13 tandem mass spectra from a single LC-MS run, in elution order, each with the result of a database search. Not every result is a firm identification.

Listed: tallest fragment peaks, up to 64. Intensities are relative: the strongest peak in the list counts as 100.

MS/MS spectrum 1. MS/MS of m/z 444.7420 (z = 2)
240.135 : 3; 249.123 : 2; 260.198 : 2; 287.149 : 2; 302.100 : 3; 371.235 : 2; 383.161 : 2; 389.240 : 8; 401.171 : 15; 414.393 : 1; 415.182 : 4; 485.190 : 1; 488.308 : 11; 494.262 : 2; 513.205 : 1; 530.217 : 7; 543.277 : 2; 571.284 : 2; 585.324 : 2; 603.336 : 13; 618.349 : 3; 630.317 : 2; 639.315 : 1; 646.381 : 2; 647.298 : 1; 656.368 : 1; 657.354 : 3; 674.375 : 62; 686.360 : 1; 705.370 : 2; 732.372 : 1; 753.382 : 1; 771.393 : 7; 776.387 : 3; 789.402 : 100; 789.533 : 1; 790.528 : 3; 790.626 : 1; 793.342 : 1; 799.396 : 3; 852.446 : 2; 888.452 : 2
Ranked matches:
* VDADVEKL [near certain, 99%]
Modifications: none | Intensity explained: 82% | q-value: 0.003
Assignments: y7 (789.402), y6 (674.375), b4 (401.171), y5 (603.336), y4 (488.308), y3 (389.240), y7-H2O (771.393), internal-ADVE (415.182), internal-DAD (302.100), y6-NH3 (657.354), y3-H2O (371.235), y5-H2O (585.324), y2 (260.198), b4-H2O (383.161), y6-H2O (656.368)

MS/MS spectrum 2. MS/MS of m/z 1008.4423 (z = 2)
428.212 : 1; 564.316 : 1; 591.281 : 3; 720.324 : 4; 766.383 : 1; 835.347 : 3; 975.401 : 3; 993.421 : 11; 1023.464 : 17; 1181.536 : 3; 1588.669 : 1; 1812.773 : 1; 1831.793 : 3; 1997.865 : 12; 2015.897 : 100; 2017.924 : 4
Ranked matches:
* GQIEYEDGTPC(+57.02)TTSQMAK [very likely, 90%]
Modifications: carbamidomethylation on C11 | Intensity explained: 27% | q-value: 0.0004
Assignments: y9 (1023.464), b9 (993.421), b6 (720.324), b5 (591.281), y11 (1181.536), b7 (835.347), y16-H2O (1812.773), y7 (766.383), b4 (428.212), y14 (1588.669)

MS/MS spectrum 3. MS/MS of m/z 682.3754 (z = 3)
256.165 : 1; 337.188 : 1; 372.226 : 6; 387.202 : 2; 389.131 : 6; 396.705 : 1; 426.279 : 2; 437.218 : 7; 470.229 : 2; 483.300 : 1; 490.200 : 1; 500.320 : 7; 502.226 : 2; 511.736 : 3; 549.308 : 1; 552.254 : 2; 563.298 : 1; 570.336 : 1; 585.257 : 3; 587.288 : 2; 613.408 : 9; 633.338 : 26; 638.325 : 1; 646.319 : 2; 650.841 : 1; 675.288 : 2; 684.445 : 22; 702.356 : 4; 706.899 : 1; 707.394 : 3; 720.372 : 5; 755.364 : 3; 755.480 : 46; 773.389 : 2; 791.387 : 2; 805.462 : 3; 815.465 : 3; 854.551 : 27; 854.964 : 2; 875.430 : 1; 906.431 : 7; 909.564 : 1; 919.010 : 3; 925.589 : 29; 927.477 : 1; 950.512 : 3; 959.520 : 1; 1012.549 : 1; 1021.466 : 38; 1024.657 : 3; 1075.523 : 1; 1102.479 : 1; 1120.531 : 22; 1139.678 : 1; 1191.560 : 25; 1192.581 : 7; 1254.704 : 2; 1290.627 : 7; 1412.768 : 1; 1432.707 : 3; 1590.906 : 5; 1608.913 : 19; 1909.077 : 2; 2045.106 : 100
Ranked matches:
* HAEVPVSADDVAVAAIKPQK [near certain, 99%]
Modifications: none | Intensity explained: 89% | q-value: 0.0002
Assignments: prec (2045.106), y7 (755.480), b10 (1021.466), y9 (925.589), y8 (854.551), b6 (633.338), b12 (1191.560), b11 (1120.531), y6 (684.445), y16 (1608.913), y5 (613.408), y4 (500.320), b9 (906.431), b13 (1290.627), b4 (437.218), y3 (372.226), internal-SADD (389.131), b7 (720.372), y16-H2O (1590.906), b7-H2O (702.356), y18++ (919.010), internal-PVSADD (585.257), b15 (1432.707), y10 (1024.657), b16++ (773.389), internal-PVSAD (470.229), y12 (1254.704), b12-H2O++ (587.288), b10-H2O++ (502.226), b8-H2O++ (387.202), y11++ (570.336), y14 (1412.768), y14++ (706.899), y11 (1139.678), y4-NH3 (483.300), internal-AAI (256.165)

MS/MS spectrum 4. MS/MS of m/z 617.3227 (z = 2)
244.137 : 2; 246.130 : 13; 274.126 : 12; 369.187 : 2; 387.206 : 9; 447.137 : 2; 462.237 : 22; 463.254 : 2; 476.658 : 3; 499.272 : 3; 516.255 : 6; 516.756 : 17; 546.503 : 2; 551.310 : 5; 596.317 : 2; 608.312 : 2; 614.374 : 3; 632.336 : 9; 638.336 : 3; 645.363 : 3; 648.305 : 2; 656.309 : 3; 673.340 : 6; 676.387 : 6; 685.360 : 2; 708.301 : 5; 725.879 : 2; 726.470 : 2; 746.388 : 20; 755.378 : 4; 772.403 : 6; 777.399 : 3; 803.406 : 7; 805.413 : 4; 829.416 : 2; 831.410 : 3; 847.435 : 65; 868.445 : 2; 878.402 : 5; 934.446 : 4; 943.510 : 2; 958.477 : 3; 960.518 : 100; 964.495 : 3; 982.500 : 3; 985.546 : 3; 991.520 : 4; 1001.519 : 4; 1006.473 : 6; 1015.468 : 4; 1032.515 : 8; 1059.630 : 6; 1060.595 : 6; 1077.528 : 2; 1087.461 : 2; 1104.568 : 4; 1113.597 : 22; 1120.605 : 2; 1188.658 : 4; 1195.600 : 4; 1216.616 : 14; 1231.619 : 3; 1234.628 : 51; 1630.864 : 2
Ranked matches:
* C(+71.04)VITNAVWEK [likely, 70%]
Assignments: y8 (960.518), y7 (847.435), y3 (462.237), y6 (746.388), a2 (246.130), b2 (274.126), b3 (387.206), y5 (632.336), b6 (673.340), b7 (772.403), b7-NH3 (755.378), b8 (958.477), b6-NH3 (656.309), y7-H2O (829.416), prec-H2O++ (608.312)

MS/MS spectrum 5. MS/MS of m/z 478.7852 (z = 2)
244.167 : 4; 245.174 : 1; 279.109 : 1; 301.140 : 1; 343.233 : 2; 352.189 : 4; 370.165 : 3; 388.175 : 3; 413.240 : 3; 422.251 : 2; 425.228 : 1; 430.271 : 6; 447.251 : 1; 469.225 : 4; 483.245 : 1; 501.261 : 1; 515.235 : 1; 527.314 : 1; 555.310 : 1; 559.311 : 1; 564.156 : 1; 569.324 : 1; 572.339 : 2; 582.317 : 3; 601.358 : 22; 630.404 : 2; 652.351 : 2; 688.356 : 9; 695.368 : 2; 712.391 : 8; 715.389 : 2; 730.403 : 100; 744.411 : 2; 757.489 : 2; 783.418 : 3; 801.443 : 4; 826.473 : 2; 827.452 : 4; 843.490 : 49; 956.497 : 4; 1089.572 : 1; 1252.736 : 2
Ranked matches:
* LLQ(+0.98)QAARR [very likely, 95%]
Modifications: deamidation on Q3 | Intensity explained: 65% | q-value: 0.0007
Assignments: y6 (730.403), y7 (843.490), y5 (601.358), y7-NH3 (826.473), y7++ (422.251)

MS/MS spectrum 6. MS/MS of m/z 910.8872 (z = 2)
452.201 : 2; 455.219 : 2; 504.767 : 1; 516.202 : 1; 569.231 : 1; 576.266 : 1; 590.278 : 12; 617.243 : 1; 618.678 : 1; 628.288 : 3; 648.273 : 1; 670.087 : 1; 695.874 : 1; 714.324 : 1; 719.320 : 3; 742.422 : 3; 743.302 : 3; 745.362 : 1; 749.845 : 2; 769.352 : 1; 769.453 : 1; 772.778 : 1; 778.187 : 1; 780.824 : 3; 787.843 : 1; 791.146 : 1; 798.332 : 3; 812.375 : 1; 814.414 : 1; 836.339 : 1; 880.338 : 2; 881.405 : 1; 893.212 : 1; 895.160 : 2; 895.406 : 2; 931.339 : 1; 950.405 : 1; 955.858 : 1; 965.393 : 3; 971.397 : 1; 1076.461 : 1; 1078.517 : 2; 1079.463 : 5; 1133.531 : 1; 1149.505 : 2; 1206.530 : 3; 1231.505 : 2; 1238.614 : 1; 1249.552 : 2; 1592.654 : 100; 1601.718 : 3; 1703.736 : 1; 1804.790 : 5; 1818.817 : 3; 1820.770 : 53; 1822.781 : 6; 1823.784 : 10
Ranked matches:
* DLPEC(+57.02)GALDMEPTC(+57.02)GR [near certain, 99%]
Modifications: carbamidomethylation on C5 and carbamidomethylation on C14 | Intensity explained: 68% | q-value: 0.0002
Assignments: y14 (1592.654), prec (1820.770), y5 (590.278), y8 (965.393), y11 (1206.530), y6 (719.320), b7 (743.302), b4 (455.219), b11 (1231.505), y10 (1149.505), b9 (971.397), y14-H2O++ (787.843)

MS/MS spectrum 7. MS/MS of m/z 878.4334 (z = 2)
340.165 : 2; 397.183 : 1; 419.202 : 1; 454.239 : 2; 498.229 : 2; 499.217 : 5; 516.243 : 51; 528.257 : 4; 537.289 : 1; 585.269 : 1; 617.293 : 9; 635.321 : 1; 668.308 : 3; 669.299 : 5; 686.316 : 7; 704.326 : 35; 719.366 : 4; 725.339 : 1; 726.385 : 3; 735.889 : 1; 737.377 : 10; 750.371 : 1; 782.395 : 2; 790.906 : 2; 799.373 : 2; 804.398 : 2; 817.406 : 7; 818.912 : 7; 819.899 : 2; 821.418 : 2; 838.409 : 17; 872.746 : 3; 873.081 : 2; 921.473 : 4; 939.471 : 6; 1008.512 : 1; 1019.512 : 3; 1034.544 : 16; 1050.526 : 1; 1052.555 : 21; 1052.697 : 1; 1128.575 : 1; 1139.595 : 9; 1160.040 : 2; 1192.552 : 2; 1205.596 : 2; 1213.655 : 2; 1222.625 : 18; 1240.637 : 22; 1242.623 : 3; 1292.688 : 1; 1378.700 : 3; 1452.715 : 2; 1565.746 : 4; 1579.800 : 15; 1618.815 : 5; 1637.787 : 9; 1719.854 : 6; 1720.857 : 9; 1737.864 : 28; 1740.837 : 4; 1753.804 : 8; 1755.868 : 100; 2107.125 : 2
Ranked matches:
* NWVHSITTISTPNQGT [near certain, 99%]
Modifications: none | Intensity explained: 71% | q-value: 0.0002
Assignments: prec (1755.868), y5 (516.243), y7 (704.326), b11 (1240.637), b9 (1052.555), b11-H2O (1222.625), b9-H2O (1034.544), b14 (1579.800), b6 (737.377), b10 (1139.595), y6 (617.293), y8 (817.406), y7-H2O (686.316), b15++ (818.912), b8 (939.471), y5-NH3 (499.217), b15-H2O (1618.815), b8-H2O (921.473), b6-H2O (719.366), y10 (1019.512), y5-H2O (498.229), internal-PNQ (340.165), y15++ (821.418), internal-PNQG (397.183)

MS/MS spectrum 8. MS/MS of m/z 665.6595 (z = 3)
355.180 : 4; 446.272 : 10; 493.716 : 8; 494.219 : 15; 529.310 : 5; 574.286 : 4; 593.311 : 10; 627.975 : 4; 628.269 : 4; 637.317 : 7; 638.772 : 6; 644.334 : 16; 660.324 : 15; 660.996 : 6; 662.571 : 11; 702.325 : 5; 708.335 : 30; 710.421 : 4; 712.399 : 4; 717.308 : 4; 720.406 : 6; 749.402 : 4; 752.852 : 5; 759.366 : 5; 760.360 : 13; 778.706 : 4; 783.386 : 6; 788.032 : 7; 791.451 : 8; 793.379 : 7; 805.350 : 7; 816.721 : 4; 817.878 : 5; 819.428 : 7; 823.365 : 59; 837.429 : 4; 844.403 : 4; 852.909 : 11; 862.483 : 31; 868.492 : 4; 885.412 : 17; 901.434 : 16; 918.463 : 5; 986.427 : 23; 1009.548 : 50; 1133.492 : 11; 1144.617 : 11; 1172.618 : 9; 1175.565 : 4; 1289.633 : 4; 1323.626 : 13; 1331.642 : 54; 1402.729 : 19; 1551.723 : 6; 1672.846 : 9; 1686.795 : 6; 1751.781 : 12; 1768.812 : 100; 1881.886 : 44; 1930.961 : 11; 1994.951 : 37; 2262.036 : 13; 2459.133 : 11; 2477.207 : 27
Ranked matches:
* LLEGVHAAAFYDDM(+15.99)TLGR [near certain, 99%]
Modifications: oxidation on M14 | Intensity explained: 52% | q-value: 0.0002
Assignments: y16 (1768.812), y7 (823.365), b10 (1009.548), y17 (1881.886), b9 (862.483), y6 (708.335), y8 (986.427), b12++ (644.334), y16-NH3 (1751.781), a11 (1144.617), y9 (1133.492), y4 (446.272), y5 (593.311), b11 (1172.618), y8++ (493.716), b8 (791.451), y7-H2O (805.350), b7 (720.406), y5-CH4SO (529.310), y7-CH4SO (759.366)

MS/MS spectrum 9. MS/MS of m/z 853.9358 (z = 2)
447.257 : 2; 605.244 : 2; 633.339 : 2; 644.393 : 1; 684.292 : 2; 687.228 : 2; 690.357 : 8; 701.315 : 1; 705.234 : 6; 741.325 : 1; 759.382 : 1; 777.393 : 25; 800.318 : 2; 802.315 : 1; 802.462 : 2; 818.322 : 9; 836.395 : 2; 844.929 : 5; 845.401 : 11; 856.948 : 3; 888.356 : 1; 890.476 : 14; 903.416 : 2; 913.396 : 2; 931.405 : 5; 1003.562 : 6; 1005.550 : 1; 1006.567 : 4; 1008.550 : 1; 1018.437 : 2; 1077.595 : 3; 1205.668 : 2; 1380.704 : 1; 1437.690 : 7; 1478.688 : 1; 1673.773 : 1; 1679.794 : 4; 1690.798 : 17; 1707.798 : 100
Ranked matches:
* QQAC(+71.04)QAGFSAALELAK [toss-up, 40%]
Assignments: prec-NH3++ (845.401), y13++ (690.357), prec-H2O++ (844.929), y10 (1006.567), y11 (1077.595), b6-NH3 (684.292), y12 (1205.668), y8 (802.462), y6 (644.393), b8-NH3 (888.356), b6 (701.315)

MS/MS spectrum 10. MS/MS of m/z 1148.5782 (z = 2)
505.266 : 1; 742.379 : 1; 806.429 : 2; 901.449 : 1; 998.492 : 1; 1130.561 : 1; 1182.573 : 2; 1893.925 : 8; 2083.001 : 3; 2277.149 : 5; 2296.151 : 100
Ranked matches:
* TISTPNQGTTLGDGFSTIGDSVK [toss-up, 60%]
Assignments: prec (2296.151), y19 (1893.925), y12 (1182.573), y8 (806.429), y5 (505.266), b7 (742.379)

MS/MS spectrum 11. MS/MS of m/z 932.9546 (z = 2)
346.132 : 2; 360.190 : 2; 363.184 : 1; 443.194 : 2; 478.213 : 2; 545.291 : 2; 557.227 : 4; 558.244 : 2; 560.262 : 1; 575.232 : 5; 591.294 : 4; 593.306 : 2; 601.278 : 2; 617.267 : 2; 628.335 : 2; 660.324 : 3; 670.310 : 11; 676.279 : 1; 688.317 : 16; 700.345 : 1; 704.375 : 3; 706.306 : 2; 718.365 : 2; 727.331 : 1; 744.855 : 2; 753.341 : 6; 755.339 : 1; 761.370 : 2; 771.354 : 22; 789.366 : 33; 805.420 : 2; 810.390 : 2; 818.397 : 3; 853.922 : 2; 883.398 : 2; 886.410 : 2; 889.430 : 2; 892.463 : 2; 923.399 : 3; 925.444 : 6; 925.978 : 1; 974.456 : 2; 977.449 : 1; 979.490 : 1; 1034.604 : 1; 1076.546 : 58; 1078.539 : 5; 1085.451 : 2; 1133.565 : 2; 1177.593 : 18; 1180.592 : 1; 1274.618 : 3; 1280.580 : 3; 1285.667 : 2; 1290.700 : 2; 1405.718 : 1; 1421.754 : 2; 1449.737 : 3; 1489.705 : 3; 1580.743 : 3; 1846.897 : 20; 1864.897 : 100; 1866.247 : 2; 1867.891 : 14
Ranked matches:
* SAATEDLTPSSTILDGMR [near certain, 99%]
Modifications: none | Intensity explained: 72% | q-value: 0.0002
Assignments: prec (1864.897), y10 (1076.546), b8 (789.366), b8-H2O (771.354), y11 (1177.593), b7 (688.317), b7-H2O (670.310), b6 (575.232), y5 (591.294), b6-H2O (557.227), a7 (660.324), b13 (1274.618), y6 (704.375), y15++ (818.397), y8 (892.463), y4 (478.213), y17++ (889.430), y16++ (853.922), y7 (805.420), a8 (761.370), b9 (886.410), y9 (979.490), y13 (1405.718), y3 (363.184)

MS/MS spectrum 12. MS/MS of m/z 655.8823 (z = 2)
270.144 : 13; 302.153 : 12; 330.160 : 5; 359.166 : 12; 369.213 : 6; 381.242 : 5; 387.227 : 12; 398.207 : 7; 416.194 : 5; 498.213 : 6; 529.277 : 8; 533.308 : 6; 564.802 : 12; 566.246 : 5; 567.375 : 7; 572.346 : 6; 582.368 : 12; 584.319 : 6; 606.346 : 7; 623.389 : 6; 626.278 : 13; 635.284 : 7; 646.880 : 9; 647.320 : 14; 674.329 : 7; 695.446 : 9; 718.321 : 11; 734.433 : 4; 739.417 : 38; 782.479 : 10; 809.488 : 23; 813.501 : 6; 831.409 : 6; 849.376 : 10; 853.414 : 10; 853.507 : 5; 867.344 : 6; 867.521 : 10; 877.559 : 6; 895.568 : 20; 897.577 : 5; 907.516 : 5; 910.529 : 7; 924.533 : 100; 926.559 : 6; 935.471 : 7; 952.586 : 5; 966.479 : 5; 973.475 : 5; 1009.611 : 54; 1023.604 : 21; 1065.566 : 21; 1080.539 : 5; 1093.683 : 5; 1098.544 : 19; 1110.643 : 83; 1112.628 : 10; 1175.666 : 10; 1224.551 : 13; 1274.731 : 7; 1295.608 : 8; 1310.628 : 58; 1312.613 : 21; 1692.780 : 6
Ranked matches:
* VTSVGKPLLGGPW [near certain, 99%]
Modifications: none | Intensity explained: 50% | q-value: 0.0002
Assignments: y9 (924.533), y11 (1110.643), b11 (1009.611), y7 (739.417), y10 (1023.604), b9 (895.568), b3-H2O (270.144), y2 (302.153), b4 (387.227), b8 (782.479), y8 (867.521), prec-H2O++ (646.880), y5 (529.277), y12++ (606.346), b6 (572.346), b9-H2O (877.559), b4-H2O (369.213), b10 (952.586), y9-NH3 (907.516), y4 (416.194)

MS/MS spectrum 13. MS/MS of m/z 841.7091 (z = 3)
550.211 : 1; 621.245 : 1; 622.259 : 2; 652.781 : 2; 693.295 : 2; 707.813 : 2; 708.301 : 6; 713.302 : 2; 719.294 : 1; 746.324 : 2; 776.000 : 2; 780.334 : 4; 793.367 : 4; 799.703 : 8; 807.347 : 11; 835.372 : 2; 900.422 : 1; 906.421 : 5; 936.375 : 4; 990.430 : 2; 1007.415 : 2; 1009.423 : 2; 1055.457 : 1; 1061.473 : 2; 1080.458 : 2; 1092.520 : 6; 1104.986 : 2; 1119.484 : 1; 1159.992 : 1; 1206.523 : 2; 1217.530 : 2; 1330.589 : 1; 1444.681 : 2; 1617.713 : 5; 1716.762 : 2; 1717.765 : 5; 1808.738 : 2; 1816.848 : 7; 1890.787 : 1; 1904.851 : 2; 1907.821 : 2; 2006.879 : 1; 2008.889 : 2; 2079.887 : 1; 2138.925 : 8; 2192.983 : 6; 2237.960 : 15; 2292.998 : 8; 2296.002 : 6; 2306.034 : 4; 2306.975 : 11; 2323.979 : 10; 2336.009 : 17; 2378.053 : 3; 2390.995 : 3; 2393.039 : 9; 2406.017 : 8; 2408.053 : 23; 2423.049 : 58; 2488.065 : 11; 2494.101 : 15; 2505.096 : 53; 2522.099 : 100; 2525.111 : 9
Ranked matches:
* MKDWQDSIYYIAAENADAC(+57.02)EK isolated at M+2 [likely, 65%]
Assignments: y14-NH3++ (807.347), b15-NH3++ (906.421), y15 (1717.765), b13++ (793.367), y8 (936.375), y5 (622.259), prec-NH3+++ (835.372), y6 (693.295), y9 (1007.415), b10 (1330.589)

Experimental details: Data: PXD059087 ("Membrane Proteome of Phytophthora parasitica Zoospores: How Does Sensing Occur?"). The biological source of the sample is Phytophthora nicotianae. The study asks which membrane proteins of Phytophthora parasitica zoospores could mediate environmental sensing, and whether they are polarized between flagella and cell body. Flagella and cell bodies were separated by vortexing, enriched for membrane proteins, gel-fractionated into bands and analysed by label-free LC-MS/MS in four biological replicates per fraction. The sample: material: zoospore flagella membrane fraction; time: zoospore stage; medium: V8 liquid medium, then 2% water agar for 7 days, zoospores released in water; extract: membrane-enriched (Mem-PER), SDS-PAGE gel band in-gel tryptic digest. The digesting enzyme was trypsin. Instrument | timsTOF Pro.